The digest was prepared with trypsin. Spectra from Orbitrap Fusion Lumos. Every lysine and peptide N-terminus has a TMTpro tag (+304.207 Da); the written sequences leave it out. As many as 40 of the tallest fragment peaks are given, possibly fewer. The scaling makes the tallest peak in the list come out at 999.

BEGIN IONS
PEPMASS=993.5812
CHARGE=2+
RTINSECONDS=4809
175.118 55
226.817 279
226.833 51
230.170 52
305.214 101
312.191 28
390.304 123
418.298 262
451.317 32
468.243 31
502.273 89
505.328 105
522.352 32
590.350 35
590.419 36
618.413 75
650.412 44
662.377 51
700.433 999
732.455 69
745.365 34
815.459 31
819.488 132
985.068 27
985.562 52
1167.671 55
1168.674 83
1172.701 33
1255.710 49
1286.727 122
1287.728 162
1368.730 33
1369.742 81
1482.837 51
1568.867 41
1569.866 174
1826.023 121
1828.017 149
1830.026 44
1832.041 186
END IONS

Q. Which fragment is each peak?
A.
  175.118 y1
  700.433 y6
  815.459 y7
  1167.671 y11
  1568.867 y15
  418.298 b1
  505.328 b2
  618.413 b3
  732.455 b4
  819.488 b5
  1286.727 b10
  390.304 a1
  590.419 a3
  985.068 parent-NH3(2+)
  312.191 internal PTL
  468.243 internal PALAD
  305.214 tag ion
  985.562 parent-NH3(2+) iso1
  1287.728 b10 iso1

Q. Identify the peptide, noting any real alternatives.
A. ISINSPALADPTLITR
Reliability: 99%
Alternative assignments: none

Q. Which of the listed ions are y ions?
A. y1, y6, y7, y11 and y15.

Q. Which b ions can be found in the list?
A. b1, b2, b3, b4, b5 and b10.